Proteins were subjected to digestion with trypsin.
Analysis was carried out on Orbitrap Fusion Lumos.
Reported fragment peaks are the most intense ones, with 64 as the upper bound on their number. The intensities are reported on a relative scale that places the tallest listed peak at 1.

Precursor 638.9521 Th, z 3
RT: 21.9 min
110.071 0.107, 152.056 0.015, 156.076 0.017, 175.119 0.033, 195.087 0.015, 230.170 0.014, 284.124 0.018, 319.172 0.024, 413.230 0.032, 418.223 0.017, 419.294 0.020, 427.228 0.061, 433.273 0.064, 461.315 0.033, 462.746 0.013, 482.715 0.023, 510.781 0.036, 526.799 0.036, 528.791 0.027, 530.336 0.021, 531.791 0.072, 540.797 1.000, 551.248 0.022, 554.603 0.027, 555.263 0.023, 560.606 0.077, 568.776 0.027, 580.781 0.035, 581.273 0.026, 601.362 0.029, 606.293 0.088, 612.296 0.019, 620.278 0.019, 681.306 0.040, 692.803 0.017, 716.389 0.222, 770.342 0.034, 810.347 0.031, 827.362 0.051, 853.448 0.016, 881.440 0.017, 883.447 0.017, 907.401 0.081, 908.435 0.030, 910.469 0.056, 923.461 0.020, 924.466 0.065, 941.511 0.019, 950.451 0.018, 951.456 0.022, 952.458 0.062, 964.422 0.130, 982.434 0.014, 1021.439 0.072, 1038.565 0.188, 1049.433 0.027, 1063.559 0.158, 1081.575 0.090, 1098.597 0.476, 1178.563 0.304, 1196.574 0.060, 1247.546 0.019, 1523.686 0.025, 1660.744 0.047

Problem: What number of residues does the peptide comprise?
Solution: Peptide length = 16 residues.

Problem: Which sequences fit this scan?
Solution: {"[TMTpro]-GAPADHGPEGS[Phospho]GGERH": 0.99}

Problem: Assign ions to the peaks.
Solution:
156.076 y1
555.263 y5
433.273 b2
601.362 b4
716.389 b5
853.448 b6
427.228 b6^2
910.469 b7
681.306 y7-98
810.347 y8-98
907.401 y9-98
964.422 y10-98
482.715 y10-98^2
551.248 y11-98^2
692.803 y14-98^2
418.223 b6-18^2
606.293 precursor-98^3
284.124 internal PAD
110.071 Imm-H

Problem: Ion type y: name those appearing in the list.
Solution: y1 and y5.